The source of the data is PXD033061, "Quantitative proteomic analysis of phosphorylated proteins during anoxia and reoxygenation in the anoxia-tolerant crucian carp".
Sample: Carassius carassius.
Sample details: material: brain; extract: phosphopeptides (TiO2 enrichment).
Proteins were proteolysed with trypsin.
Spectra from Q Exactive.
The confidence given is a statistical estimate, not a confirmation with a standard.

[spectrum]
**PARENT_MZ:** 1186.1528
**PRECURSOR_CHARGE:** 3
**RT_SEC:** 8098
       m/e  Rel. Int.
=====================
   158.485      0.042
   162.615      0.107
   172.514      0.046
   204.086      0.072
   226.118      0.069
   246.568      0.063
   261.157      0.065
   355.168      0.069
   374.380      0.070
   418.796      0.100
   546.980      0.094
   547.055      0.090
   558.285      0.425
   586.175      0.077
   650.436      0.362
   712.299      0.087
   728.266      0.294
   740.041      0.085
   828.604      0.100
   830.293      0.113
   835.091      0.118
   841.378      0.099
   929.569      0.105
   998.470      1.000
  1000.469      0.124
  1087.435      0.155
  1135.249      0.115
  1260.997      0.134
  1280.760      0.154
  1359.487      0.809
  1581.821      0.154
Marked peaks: 226.118 is internal-QP | 261.157 is y2 | 558.285 is y5 | 586.175 is b4 | 998.470 is y9 | 1359.487 is b10
Possible sequences: {"(+42.01)-MDC(+57.02)HIEEC(+57.02)NQPQEEEDIMDIPLDDPEANK": "60%"}